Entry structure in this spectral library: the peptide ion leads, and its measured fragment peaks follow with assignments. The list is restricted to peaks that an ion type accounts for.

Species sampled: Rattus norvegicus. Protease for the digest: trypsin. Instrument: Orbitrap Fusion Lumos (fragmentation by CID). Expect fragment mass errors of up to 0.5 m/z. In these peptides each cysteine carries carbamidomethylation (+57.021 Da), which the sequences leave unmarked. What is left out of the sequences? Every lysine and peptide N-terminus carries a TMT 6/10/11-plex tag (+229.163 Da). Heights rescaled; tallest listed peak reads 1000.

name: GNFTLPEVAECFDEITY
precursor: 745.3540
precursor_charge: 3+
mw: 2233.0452
Mz: [283.1, 544.4, 580.0, 644.5, 649.3, 724.4, 762.4, 763.4, 787.3, 855.5, 920.2, 947.3, 976.8, 988.5, 1018.4, 1027.3, 1076.4, 1087.6, 1088.7, 1147.5, 1158.7, 1159.7, 1287.7, 1288.7]
RelativeIntensity: [167, 272, 286, 119, 74, 60, 754, 245, 37, 32, 287, 101, 968, 66, 104, 1000, 100, 110, 46, 39, 59, 29, 39, 35]
annotation: ["y2", "b8^2", "b9^2", "b10^2", "b4", "b11^2", "b5", "b5 M+1", "y6", "b13^2", "b14^2", "y7", "b15^2", "b7", "b16-H2O^2 or b16-NH3^2", "b16^2", "y8", "b8", "b8 M+1", "y9", "b9", "b9 M+1", "b10", "b10 M+1"]
Estimated probability: 0.99

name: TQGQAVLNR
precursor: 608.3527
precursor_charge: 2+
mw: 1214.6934
Mz: [272.2, 303.3, 331.2, 385.2, 402.2, 459.2, 516.3, 572.4, 599.6, 644.4, 700.3, 715.4, 757.4, 814.4, 868.4, 885.4, 927.5, 1041.6]
RelativeIntensity: [58, 33, 78, 73, 37, 120, 73, 76, 1000, 103, 42, 269, 212, 429, 58, 193, 215, 232]
annotation: ["y2-NH3", "a1", "b1", "y3-NH3", "y3", "b2", "b3", "y5", "precursor-H2O^2", "b4", "y6", "b5", "y7", "b6", "y8-NH3", "y8", "b7", "b8"]
Estimated probability: 0.99

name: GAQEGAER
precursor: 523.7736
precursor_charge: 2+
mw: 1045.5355
Mz: [175.2, 358.3, 432.2, 486.2, 514.8, 587.3, 615.3, 672.4, 689.2, 743.4, 872.4, 873.4]
RelativeIntensity: [196, 118, 582, 159, 1000, 96, 586, 180, 51, 303, 746, 51]
annotation: ["y1", "b2", "y4", "b3", "precursor-H2O^2", "a4", "b4", "b5", "y6", "b6", "b7", "b7 M+1"]
Estimated probability: 0.99